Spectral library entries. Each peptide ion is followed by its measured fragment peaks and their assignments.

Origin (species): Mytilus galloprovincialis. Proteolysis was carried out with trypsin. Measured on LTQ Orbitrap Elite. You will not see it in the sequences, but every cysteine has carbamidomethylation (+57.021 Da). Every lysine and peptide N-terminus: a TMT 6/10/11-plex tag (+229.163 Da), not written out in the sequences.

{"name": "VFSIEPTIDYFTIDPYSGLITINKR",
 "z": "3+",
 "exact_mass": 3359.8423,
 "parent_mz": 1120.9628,
 "ms2": [[120.0813, 14, "imm. F"], [136.0765, 26, "imm. Y"], [171.1140, 5, "GL internal"], [175.1201, 7, "y1+"], [199.1092, 6, "PT internal"], [230.1718, 28, "whole tag"], [233.1290, 5], [249.1252, 5, "FT internal"], [251.2488, 14], [253.2559, 22], [255.2499, 22], [255.2620, 16], [257.2565, 16], [259.2635, 10], [259.2758, 12], [279.1000, 6, "DY internal"], [294.1849, 6], [301.2457, 15, "a1+"], [329.2411, 17, "b1+"], [330.1673, 7, "SIE internal"], [427.2209, 22, "SIEP internal"], [476.3107, 20, "b2+"], [563.3423, 37, "b3+"], [629.3961, 9, "y3-NH3+"], [648.4328, 19, "a4+"], [658.4144, 6, "b4-H2O+"], [676.0856, 5], [676.4266, 31, "b4+"], [705.1490, 5], [777.4728, 10, "a5+"], [805.4706, 100, "b5+"], [843.5314, 5, "y5-NH3+"], [860.5540, 11, "y5+"], [886.7347, 5], [888.9445, 7], [982.3085, 5], [985.5448, 9, "b7-H2O+"], [986.8039, 5], [1003.5620, 13, "b7+"], [1096.2351, 5], [1113.7213, 6], [1143.7415, 10, "y8+"], [1191.0719, 6], [1212.9624, 5], [1226.5801, 5], [1230.7679, 9, "y9+"], [1231.6791, 28, "b9+"], [1273.4272, 5], [1309.7094, 6], [1317.7526, 7], [1319.7393, 6], [1381.7881, 7], [1393.8359, 6, "y10+"], [1411.8210, 5], [1440.7202, 7], [1454.1942, 6], [1473.8694, 18, "y11-NH3+"], [1475.0603, 6], [1490.8962, 98, "y11+"], [1492.8694, 9], [1532.0005, 7], [1588.8738, 6, "y12-NH3+"], [1605.8925, 20, "y12+"], [1794.5303, 7]]}
Reliability: 99%

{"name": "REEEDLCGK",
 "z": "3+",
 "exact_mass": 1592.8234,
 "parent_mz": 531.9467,
 "ms2": [[102.0543, 17, "imm. E"], [133.0426, 29, "imm. C(cam)"], [158.0923, 5], [173.1492, 5], [175.1183, 30], [188.1595, 5], [201.1234, 7], [230.1695, 79, "whole tag"], [237.1227, 4], [244.1624, 11], [251.2468, 92], [253.2410, 95], [255.2479, 86], [255.2602, 86], [257.2538, 100], [258.1608, 5, "b2++"], [259.0919, 5], [259.2608, 88], [259.2734, 78], [288.2021, 11], [322.6815, 6, "b3++"], [330.2692, 6], [331.2167, 8], [344.2494, 6], [351.3093, 7], [356.1075, 4], [359.2122, 6], [369.2440, 6], [373.2047, 12], [376.2740, 28, "y1+"], [409.2551, 4], [433.2953, 79, "y2+"], [444.5516, 6], [446.2441, 9], [470.2911, 5], [498.2862, 16, "b2-NH3+"], [504.2966, 5], [567.2750, 6], [593.3258, 64, "y3+"], [599.3347, 5], [614.3302, 7], [616.3599, 19, "a3+"], [627.3286, 26, "b3-NH3+"], [706.4090, 18, "y4+"], [716.3937, 5], [728.3749, 5], [730.2965, 6], [732.3215, 10], [745.4015, 5, "a4+"], [756.3679, 17, "b4-NH3+"], [771.4221, 5], [773.3921, 23, "b4+"], [816.4358, 38], [821.3689, 5], [821.4348, 6, "y5+"], [871.3971, 50, "b5-NH3+"], [888.4232, 56, "b5+"], [956.4896, 5], [1001.5036, 4, "b6+"], [1235.5692, 11], [1266.5781, 5], [1278.5732, 4], [1285.5795, 6], [1436.6976, 15]]}
Reliability: 99%

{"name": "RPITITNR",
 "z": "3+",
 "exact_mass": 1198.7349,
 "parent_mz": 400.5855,
 "ms2": [[110.0716, 8], [112.0869, 10, "imm. R-NH3"], [115.0866, 7], [116.0706, 8], [158.0928, 10, "y1-NH3+"], [175.1190, 44, "y1+"], [183.1494, 17], [187.1444, 18], [193.6396, 5, "b1++"], [196.0607, 5], [198.6449, 5], [211.1450, 6], [215.1396, 6], [216.0983, 10], [230.1702, 39, "whole tag"], [247.1980, 6], [248.1816, 8], [251.2474, 41], [253.2418, 39], [253.2545, 38], [255.1098, 6], [255.1870, 5], [255.2485, 41], [255.2606, 26], [257.2554, 33], [257.2676, 25], [259.2620, 26], [261.2687, 29], [272.1358, 17, "y2-NH3+"], [276.1974, 12], [289.1628, 9, "y2+"], [312.1927, 6, "PIT internal"], [329.2400, 7], [341.2505, 7], [344.2498, 22], [356.1584, 5], [369.2449, 100], [373.1830, 11, "y3-NH3+"], [383.7600, 5], [390.2095, 43, "y3+"], [391.7779, 8], [418.9964, 7], [461.3050, 7], [466.3004, 6, "b2-NH3+"], [483.3259, 11, "b2+"], [503.2936, 36, "y4+"], [545.5452, 5], [551.3881, 9], [560.3152, 8], [568.4098, 5, "a3+"], [579.3820, 17, "b3-NH3+"], [604.3413, 65, "y5+"], [643.2460, 7], [662.4214, 6], [669.4623, 21, "a4+"], [680.4282, 9, "b4-NH3+"], [697.4570, 23, "b4+"], [717.4260, 9, "y6+"], [770.4551, 13], [814.4773, 39, "y7+"], [1020.7451, 6], [1043.6211, 10], [1046.8306, 6], [1134.0057, 6]]}
Reliability: 99%